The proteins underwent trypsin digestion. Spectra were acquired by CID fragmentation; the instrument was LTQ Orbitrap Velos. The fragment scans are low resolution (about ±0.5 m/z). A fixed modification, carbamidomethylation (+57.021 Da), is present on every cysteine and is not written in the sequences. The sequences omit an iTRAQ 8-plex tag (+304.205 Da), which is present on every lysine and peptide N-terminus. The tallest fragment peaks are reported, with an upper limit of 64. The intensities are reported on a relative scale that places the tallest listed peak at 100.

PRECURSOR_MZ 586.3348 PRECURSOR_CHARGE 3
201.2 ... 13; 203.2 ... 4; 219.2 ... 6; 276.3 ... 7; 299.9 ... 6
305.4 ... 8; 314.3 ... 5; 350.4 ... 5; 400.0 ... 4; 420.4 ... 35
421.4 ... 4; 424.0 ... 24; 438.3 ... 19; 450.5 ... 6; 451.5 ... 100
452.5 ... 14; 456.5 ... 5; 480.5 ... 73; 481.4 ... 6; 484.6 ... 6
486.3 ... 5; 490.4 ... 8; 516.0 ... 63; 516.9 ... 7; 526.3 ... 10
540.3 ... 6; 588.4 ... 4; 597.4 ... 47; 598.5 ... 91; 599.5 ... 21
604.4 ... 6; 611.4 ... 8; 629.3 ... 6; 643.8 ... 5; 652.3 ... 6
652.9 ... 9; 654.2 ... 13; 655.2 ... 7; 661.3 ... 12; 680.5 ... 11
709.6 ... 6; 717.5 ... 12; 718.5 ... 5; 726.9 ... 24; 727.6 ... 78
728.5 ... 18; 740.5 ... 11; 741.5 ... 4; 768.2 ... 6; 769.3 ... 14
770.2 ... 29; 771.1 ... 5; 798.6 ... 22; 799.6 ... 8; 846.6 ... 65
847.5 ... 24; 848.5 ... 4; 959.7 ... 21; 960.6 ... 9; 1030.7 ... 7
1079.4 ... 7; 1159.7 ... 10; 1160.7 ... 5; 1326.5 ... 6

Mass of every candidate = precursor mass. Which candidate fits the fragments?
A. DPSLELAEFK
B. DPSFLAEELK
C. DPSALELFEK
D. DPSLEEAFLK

Answer: A (DPSLELAEFK). Matched b and y ions per candidate: 15 for A, 4 for B, 6 for C and 7 for D.

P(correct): 0.99
Peak assignments:
m/z 451.5: y1 +K
m/z 598.5: y2 +F
m/z 299.9: y2++
m/z 727.6: y3 +E
m/z 798.6: y4 +A
m/z 400.0: y4++
m/z 456.5: y5++ +L
m/z 420.4: b1 +D
m/z 604.4: b3 +PS
m/z 717.5: b4 +L
m/z 846.6: b5 +E
m/z 424.0: b5++
m/z 959.7: b6 +L
m/z 480.5: b6++
m/z 1030.7: b7 +A
m/z 516.0: b7++
m/z 1159.7: b8 +E
m/z 654.2: b9++ +F
m/z 709.6: y3-H2O
m/z 421.4: b1 M+1
m/z 452.5: y1 M+1
m/z 599.5: y2 M+1
m/z 718.5: b4 M+1
m/z 728.5: y3 M+1
m/z 799.6: y4 M+1
m/z 847.5: b5 M+1
m/z 960.6: b6 M+1
m/z 1160.7: b8 M+1